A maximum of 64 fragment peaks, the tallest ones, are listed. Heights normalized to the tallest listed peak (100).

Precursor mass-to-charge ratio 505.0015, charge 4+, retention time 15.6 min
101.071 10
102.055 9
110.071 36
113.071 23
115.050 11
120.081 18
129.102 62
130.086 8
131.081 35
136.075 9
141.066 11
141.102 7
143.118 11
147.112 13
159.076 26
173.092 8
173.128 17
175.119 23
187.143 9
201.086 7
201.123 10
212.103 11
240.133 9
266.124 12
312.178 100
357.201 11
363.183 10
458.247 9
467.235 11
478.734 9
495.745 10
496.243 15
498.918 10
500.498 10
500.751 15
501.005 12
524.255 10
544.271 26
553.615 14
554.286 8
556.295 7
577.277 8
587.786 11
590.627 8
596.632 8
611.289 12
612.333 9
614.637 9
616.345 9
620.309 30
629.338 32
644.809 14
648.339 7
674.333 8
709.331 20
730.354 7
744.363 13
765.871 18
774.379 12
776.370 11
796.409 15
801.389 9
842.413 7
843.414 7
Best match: GTAEKLENSPGHGKSPDHR
ID confidence: 99%
Mods: none; Molecular formula: C83H133N29O30; Backbone bonds with an ion: 15 of 18; Taxon: Homo sapiens
Matched peaks:
101.071 10 n/a
102.055 9 imm E
110.071 36 imm H
113.071 23 n/a
115.050 11 n/a
120.081 18 n/a
129.102 62 n/a
130.086 8 n/a
131.081 35 a2
136.075 9 n/a
141.066 11 b2-H2O
141.102 7 n/a
143.118 11 n/a
147.112 13 n/a
159.076 26 b2
173.092 8 TA internal
173.128 17 n/a
175.119 23 y1
187.143 9 n/a
201.086 7 AE internal
201.123 10 n/a
212.103 11 b3-H2O
240.133 9 n/a
266.124 12 n/a
312.178 100 y2
357.201 11 n/a
363.183 10 y10+++
458.247 9 n/a
467.235 11 y8++
478.734 9 n/a
495.745 10 y9++
496.243 15 n/a
498.918 10 n/a
500.498 10 precursor-H2O++++
500.751 15 precursor-H2O++++ iso1
501.005 12 precursor-H2O++++ iso2
524.255 10 y4
544.271 26 y10++
553.615 14 y15+++
554.286 8 n/a
556.295 7 n/a
577.277 8 n/a
587.786 11 y11++
590.627 8 n/a
596.632 8 y16+++
611.289 12 y5
612.333 9 n/a
614.637 9 n/a
616.345 9 n/a
620.309 30 y17+++
629.338 32 n/a
644.809 14 y12++
648.339 7 n/a
674.333 8 n/a
709.331 20 y13++
730.354 7 n/a
744.363 13 n/a
765.871 18 y14++
774.379 12 n/a
776.370 11 n/a
796.409 15 y7
801.389 9 n/a
842.413 7 n/a
843.414 7 b8

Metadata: Taxon: Homo sapiens. Sample details: extract: K-GG peptide immunoprecipitation; dose: 10 mg protein input. Proteins were cut into peptides with trypsin. The peptide ions were fragmented by HCD.